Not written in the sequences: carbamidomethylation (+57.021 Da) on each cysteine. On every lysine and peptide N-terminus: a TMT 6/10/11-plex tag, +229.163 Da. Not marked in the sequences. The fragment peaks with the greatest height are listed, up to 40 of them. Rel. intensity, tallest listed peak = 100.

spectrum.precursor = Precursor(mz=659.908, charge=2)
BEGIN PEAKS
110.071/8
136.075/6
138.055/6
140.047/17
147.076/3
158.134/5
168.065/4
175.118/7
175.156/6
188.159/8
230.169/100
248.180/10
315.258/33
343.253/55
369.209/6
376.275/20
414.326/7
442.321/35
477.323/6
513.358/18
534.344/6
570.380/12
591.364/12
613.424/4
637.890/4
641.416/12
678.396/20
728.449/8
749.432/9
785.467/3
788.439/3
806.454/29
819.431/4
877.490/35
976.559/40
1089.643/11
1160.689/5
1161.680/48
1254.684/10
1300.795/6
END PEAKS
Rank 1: IVAGASGGTK, almost certain
Modified residues: only the fixed ones | Chemical formula: C52[13C]8H105N13[15N]2O17 | Bonds covered: 9 of 9 | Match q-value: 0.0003 | Source protein: Gamma-glutamyltransferase (NEMVEDRAFT_v1g115718, A7SEW7) | Location: 70-79 | Observed mass: 1317.801 Da | Stretches of unproven order: none
Explained peaks:
mz,ion
376.275,y1
477.323,y2
534.344,y3
591.364,y4
678.396,y5
749.432,y6
806.454,y7
877.490,y8
976.559,y9
343.253,b1
442.321,b2
513.358,b3
570.380,b4
641.416,b5
728.449,b6
785.467,b7
788.439,y7-H2O
315.258,a1
414.326,a2
613.424,a5
230.169,whole tag

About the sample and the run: The sample was prepared from Nematostella vectensis. Recorded for this sample: material: decellularized mesoglea (extracellular matrix). Digest: trypsin. The spectra were recorded on Q Exactive.